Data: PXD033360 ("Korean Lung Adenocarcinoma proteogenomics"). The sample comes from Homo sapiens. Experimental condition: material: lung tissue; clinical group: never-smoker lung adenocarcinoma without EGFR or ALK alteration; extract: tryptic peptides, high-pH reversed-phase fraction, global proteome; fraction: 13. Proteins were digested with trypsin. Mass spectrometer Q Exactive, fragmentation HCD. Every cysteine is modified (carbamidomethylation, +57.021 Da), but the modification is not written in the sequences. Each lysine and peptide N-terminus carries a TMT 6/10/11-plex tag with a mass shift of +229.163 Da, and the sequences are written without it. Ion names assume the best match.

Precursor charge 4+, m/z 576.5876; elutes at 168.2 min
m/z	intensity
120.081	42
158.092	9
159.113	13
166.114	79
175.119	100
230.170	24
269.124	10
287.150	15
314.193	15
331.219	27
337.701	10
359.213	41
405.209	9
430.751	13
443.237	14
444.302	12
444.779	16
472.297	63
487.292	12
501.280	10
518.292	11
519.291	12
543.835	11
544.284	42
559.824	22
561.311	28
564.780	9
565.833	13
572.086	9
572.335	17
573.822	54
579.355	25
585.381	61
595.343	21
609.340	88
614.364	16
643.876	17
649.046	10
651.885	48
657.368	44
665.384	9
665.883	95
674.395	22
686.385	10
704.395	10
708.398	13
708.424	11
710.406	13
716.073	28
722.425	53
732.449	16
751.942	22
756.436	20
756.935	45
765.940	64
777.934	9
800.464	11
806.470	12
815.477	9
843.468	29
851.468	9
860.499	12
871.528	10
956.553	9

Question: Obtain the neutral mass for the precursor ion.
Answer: 2302.321 Da = 4 × (m/z − 1.00728).

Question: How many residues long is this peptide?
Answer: Residue count: 17.

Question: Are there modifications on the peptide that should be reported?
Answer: No, there is none to report.

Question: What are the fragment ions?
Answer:
m/z 175.119: y1 +R
m/z 331.219: y2 +R
m/z 166.114: y2²⁺
m/z 561.311: y4 +TE
m/z 674.395: y5 +L
m/z 337.701: y5²⁺
m/z 860.499: y7 +SV
m/z 430.751: y7²⁺
m/z 487.292: y8²⁺ +L
m/z 543.835: y9²⁺ +L
m/z 579.355: y10²⁺ +A
m/z 643.876: y11²⁺ +E
m/z 708.398: y12²⁺ +E
m/z 649.046: y16³⁺
m/z 359.213: b1 +E
m/z 472.297: b2 +L
m/z 585.381: b3 +L
m/z 732.449: b4 +F
m/z 444.779: b5²⁺ +R
m/z 573.822: b7²⁺ +EE
m/z 609.340: b8²⁺ +A
m/z 665.883: b9²⁺ +L
m/z 722.425: b10²⁺ +L
m/z 765.940: b11²⁺ +S
m/z 815.477: b12²⁺ +V
m/z 710.406: b16³⁺
m/z 158.092: y1-NH3
m/z 314.193: y2-NH3
m/z 443.237: y3-NH3
m/z 544.284: y4-NH3
m/z 657.368: y5-NH3
m/z 756.436: y6-NH3
m/z 843.468: y7-NH3
m/z 956.553: y8-NH3
m/z 777.934: y13-NH3²⁺
m/z 851.468: y14-NH3²⁺
m/z 871.528: b5-NH3
m/z 756.935: b11-H2O²⁺
m/z 806.470: b12-H2O²⁺
m/z 444.302: a2
m/z 572.086: parent-H2O⁴⁺
m/z 572.335: parent-NH3⁴⁺
m/z 120.081: F immonium
m/z 230.170: whole tag

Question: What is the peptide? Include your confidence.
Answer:
1. ELLFREEALLSVLTERR | 99%